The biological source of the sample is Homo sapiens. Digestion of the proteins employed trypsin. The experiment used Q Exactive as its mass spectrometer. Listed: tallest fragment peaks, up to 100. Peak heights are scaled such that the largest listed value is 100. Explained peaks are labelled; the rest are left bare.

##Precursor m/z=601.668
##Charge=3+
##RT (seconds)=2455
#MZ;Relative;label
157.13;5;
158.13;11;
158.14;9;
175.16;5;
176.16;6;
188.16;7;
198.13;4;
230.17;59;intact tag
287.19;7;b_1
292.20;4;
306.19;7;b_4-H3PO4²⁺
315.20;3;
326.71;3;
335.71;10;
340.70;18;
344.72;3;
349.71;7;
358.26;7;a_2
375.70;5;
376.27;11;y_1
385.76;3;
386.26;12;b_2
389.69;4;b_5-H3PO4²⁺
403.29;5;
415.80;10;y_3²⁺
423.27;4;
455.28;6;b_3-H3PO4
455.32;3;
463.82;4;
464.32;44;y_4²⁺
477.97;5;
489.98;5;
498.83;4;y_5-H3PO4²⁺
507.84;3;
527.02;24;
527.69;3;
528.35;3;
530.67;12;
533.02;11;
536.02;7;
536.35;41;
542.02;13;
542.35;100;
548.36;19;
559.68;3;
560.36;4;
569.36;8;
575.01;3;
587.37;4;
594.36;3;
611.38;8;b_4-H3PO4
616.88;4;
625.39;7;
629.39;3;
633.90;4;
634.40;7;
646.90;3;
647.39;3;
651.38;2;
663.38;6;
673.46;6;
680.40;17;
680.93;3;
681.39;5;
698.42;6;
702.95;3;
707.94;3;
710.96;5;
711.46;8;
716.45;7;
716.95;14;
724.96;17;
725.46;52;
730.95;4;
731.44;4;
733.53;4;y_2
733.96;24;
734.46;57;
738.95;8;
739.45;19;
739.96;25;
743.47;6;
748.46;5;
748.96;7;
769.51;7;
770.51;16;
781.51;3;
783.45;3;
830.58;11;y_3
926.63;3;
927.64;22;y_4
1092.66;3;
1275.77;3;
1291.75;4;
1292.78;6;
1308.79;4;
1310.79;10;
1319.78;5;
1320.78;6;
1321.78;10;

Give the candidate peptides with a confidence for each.
(tmt)-GVS(ph)RS(ph)PPK(tmt)K(tmt) 99%

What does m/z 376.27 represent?
m/z 376.27: y_1, the last residue (K), charge 1+.

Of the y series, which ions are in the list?
y1, y2, y3 and y4.

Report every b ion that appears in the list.
b1 and b2.